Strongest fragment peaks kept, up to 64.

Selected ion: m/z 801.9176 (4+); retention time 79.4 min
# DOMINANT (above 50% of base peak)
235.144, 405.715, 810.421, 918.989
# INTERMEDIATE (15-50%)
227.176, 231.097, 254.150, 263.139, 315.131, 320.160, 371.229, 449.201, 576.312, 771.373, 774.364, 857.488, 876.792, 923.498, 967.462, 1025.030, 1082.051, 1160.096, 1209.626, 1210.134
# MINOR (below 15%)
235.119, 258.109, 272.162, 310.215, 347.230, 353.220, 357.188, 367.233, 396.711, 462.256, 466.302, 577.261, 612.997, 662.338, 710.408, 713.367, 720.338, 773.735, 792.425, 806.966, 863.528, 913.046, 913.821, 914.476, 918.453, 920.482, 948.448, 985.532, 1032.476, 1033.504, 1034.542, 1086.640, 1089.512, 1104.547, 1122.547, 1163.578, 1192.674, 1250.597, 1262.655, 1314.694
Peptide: YVGEQPLVGVNPDPERFDGVLLPHSVSGAR
Match confidence: high
Mods: none
Calculated mass: 3203.6364 Da
Precursor mass error: +1.5 ppm
Intensity explained: 67%
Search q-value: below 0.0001
Protein match: NAD+ kinase (MXAN_6541, Q1CY60)
Measured neutral mass: 3203.641 Da
Fragment matches:
  227.18 internal-LL
  235.12 internal-PH
  235.14 a_2
  258.11 internal-EQ
  263.14 b_2
  310.22 internal-PLV
  315.13 internal-GEQ
  320.16 b_3
  357.19 y_7(2+)
  367.23 internal-PLVG
  396.71 y_8-H2O(2+)
  405.72 y_8(2+)
  449.20 b_4
  462.26 y_9(2+)
  466.30 internal-PLVGV
  576.31 y_6
  577.26 b_5
  613.00 y_17(3+)
  713.37 y_7
  773.74 y_22(3+)
  810.42 y_8
  876.79 y_25(3+)
  918.99 y_17(2+)
  923.50 y_9
  1025.03 y_19(2+)
  1082.05 y_20(2+)
  1160.10 y_22(2+)
  1192.67 y_12
  1209.63 y_23(2+)
  1210.13 y_23(2+) 13C
  1314.69 y_25(2+)

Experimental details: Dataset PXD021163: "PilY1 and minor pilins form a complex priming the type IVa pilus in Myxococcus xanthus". The sample under study is from Myxococcus xanthus DK 1622. Sample conditions: strain: DK1622 derivative. The peptides come from proteins digested with trypsin. The spectra were recorded on Q Exactive.